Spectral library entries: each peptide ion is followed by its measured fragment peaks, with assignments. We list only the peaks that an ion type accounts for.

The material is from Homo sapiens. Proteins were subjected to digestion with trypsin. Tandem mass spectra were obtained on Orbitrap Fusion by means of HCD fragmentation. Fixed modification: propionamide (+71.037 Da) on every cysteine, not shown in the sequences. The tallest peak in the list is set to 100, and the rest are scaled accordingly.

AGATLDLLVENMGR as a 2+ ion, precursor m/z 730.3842
101.072(31) (a2)
102.056(12) (E immonium)
129.066(34) (b2)
200.103(20) (b3)
232.140(15) (y2)
283.141(39) (b4-H2O)
301.151(16) (b4)
330.168(25) (int. TLD)
396.224(17) (b5-H2O)
477.226(38) (y4)
606.267(49) (y5)
705.336(82) (y6)
818.424(93) (y7)
931.502(49) (y8)
1046.527(100) (y9)
Estimated confidence: 0.99